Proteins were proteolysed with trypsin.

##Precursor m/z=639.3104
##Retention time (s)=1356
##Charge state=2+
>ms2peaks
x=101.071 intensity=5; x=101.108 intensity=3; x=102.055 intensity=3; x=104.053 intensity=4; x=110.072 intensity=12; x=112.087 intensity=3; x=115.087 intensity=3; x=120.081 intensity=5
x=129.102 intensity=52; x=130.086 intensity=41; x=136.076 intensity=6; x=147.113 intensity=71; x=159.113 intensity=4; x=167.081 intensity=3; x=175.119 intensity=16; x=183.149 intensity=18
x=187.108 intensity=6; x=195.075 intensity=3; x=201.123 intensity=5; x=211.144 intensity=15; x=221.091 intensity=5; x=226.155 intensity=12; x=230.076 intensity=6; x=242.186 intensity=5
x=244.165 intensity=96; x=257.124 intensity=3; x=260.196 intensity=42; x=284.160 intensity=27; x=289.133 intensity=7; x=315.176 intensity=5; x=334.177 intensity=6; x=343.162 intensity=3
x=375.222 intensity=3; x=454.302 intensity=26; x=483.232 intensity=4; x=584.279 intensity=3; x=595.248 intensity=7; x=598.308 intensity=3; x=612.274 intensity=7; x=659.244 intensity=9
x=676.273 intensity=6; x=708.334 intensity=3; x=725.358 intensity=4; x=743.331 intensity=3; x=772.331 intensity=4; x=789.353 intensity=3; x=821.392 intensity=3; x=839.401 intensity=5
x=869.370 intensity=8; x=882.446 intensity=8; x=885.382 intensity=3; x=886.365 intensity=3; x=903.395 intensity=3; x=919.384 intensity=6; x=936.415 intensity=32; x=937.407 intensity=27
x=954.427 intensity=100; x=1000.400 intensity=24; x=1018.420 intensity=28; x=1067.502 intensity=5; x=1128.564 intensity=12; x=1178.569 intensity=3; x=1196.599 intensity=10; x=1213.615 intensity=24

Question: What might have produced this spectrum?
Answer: QM[Oxidation]RDELNDIK [almost certain, 99%]

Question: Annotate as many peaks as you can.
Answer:
- a_1, 101.071
- immonium K, 101.108
- immonium E, 102.055
- immonium M, 104.053
- immonium R-NH3, 112.087
- y_1-H2O, 129.102
- y_1-NH3, 130.086
- y_1, 147.113
- y_2-H2O, 242.186
- y_2, 260.196
- internal-LND, 343.162
- y_3, 375.222
- b_4-CH4SO, 483.232
- b_5-CH4SO, 612.274
- b_5-NH3, 659.244
- b_5, 676.273
- b_6-CH4SO, 725.358
- b_6-NH3, 772.331
- b_6, 789.353
- b_7-CH4SO, 839.401
- b_7-H2O, 885.382
- b_7-NH3, 886.365
- b_7, 903.395
- b_8-CH4SO, 954.427
- b_8, 1018.420
- b_9-CH4SO, 1067.502

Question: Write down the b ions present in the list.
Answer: b5, b6, b7 and b8.

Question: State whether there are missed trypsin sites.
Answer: 1, C-terminal to R3.

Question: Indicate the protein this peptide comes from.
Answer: LTD domain-containing protein (A0A5K4FFR4), residues 138 to 147.